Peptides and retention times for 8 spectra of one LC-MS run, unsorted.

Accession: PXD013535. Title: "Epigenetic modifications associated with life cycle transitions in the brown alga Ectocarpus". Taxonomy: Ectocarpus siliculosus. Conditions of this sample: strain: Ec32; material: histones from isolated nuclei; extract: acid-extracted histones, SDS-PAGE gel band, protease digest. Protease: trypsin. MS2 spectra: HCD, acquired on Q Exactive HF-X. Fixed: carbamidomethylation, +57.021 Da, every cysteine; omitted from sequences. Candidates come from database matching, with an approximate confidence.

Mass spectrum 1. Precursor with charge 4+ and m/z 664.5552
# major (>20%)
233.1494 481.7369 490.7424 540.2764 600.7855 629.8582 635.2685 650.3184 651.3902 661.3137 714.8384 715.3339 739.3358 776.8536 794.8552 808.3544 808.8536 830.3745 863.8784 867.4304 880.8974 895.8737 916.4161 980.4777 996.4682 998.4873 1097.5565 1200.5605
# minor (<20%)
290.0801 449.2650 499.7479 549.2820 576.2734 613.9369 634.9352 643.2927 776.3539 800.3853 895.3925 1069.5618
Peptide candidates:
1. TTKDNTYATACEVGFEKYNTADR | firm, 99%
Peak assignments:
794.8552 y(13)++
600.7855 y(10)++
739.3358 y(6)+
1200.5605 y(10)+
880.8974 y(15)++
830.3745 b(15)++
650.3184 y(11)++
661.3137 b(6)+
715.3339 y(12)++ iso1
916.4161 y(16)++
714.8384 y(12)++
867.4304 y(7)+
996.4682 b(9)+
576.2734 y(5)+
tR = 43.7 min

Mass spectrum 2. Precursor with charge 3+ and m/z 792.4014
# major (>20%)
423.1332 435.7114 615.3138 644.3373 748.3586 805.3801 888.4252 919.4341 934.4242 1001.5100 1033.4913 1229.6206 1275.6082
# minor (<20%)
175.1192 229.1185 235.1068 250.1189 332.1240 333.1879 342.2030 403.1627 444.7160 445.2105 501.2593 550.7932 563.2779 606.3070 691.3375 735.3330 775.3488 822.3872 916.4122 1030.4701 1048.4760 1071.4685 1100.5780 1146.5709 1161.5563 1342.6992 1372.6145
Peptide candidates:
1. RTLDGTPM(+15.99)IVEIVEGGGATESAR | firm, 99%
Peak assignments:
805.3801 y(9)+
934.4242 y(10)+
1033.4913 y(11)+
1229.6206 b(11)+
748.3586 y(8)+
615.3138 b(11)++
888.4252 b(8)+
1001.5100 b(9)+
644.3373 b(6)+
1275.6082 y(13)+
435.7114 b(8)-H2O++
550.7932 b(10)++
691.3375 y(7)+
501.2593 b(9)++
1146.5709 y(12)+
563.2779 y(5)+
175.1192 y(1)+
229.1185 int. LD
606.3070 b(11)-H2O++
1100.5780 b(10)+
1342.6992 b(12)+
444.7160 b(8)++
403.1627 int. GTPM(+15.99)
342.2030 int. IVE
333.1879 y(3)+
916.4122 y(10)-H2O+
tR = 66.7 min

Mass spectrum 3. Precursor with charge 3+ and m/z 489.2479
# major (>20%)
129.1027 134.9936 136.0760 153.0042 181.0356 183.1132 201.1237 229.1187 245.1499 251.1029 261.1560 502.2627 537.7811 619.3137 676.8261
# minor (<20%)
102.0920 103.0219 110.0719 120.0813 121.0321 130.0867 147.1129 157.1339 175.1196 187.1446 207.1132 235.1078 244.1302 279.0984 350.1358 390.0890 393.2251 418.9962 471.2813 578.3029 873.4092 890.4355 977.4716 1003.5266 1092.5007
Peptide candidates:
1. LDYALSREQENK | firm, 99%
Peak assignments:
136.0760 Imm-Y
129.1027 y(1)-H2O+
619.3137 y(10)++
676.8261 y(11)++
201.1237 a(2)+
537.7811 y(9)++
229.1187 b(2)+
261.1560 y(2)+
502.2627 y(8)++
147.1129 y(1)+
130.0867 y(1)-NH3+
350.1358 int. DYA
890.4355 y(7)+
1003.5266 y(8)+
873.4092 y(7)-NH3+
244.1302 y(2)-NH3+
tR = 31.8 min

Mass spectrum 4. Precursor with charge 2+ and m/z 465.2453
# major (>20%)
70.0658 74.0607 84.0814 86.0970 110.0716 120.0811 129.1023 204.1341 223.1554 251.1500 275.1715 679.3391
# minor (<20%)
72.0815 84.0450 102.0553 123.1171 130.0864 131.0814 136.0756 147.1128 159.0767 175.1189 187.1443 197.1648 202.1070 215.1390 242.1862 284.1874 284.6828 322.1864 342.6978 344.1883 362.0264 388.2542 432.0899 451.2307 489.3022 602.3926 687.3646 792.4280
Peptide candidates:
1. HLLDEFR | firm, 99%
Peak assignments:
86.0970 Imm-L/I
110.0716 Imm-H
223.1554 a(2)+
251.1500 b(2)+
120.0811 Imm-F
679.3391 y(5)+
175.1189 y(1)+
322.1864 y(2)+
102.0553 Imm-E
84.0450 Imm-E-H2O
792.4280 y(6)+
451.2307 y(3)+
tR = 44.6 min

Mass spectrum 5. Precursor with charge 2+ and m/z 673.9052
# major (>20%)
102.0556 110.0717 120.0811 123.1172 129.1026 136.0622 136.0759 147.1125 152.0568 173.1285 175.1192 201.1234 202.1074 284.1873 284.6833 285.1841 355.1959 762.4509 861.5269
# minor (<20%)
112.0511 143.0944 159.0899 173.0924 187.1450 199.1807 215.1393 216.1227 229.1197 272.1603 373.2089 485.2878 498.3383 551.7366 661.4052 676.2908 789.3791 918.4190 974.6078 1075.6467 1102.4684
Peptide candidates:
1. SLATLVTYPLIR | firm, 99%
Peak assignments:
136.0759 Imm-Y
201.1234 b(2)+
861.5269 y(7)+
762.4509 y(6)+
173.1285 a(2)+
175.1192 y(1)+
355.1959 b(4)-H2O+
974.6078 y(8)+
661.4052 y(5)+
272.1603 b(3)+
498.3383 y(4)+
373.2089 b(4)+
1075.6467 y(9)+
tR = 81.3 min

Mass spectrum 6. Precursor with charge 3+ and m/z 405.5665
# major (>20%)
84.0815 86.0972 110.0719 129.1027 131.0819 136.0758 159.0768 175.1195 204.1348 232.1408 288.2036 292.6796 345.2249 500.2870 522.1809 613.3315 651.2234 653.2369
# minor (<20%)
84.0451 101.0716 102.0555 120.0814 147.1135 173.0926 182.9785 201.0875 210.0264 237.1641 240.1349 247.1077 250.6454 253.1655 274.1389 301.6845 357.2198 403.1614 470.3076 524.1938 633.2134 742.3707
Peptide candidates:
1. IREVDEKLGR | firm, 99%
Peak assignments:
345.2249 y(3)+
613.3315 b(5)+
292.6796 y(5)-H2O++
175.1195 y(1)+
84.0815 Imm-K-NH3
232.1408 y(2)+
86.0972 Imm-L/I
102.0555 Imm-E
301.6845 y(5)++
84.0451 Imm-E-H2O
742.3707 b(6)+
237.1641 y(4)++
253.1655 b(2)-NH3+
tR = 24.2 min

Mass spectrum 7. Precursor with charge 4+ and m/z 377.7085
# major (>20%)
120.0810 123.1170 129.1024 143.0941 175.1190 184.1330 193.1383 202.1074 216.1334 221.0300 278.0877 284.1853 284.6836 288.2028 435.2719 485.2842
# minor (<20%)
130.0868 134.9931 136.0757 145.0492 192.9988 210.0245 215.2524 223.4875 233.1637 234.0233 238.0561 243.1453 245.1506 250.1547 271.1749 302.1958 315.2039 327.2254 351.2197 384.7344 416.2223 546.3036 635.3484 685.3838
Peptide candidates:
1. SKVSDDKLAEFIR | firm, 99%
Peak assignments:
120.0810 Imm-F
288.2028 y(2)+
435.2719 y(3)+
175.1190 y(1)+
216.1334 b(2)+
546.3036 y(4)-H2O+
315.2039 b(3)+
271.1749 y(2)-NH3+
635.3484 y(5)+
tR = 44.6 min

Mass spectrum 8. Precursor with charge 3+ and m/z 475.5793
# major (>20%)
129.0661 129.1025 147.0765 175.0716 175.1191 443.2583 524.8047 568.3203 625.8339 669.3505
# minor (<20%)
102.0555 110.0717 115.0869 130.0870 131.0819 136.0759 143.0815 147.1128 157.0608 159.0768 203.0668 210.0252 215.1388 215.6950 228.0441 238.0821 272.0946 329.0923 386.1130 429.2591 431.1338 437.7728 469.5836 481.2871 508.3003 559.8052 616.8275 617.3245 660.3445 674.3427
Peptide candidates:
1. SSDSSSPLRPVHR | firm, 99%
Peak assignments:
625.8339 y(11)++
568.3203 y(10)++
147.0765 a(2)+
175.1191 y(1)+
175.0716 b(2)+
524.8047 y(9)++
669.3505 y(12)++
157.0608 b(2)-H2O+
481.2871 y(8)++
660.3445 y(12)-H2O++
617.3245 y(11)-NH3++
616.8275 y(11)-H2O++
437.7728 y(7)++
110.0717 Imm-H
203.0668 int. SD
508.3003 y(4)+
559.8052 y(10)-NH3++
429.2591 y(7)-NH3++
tR = 22.4 min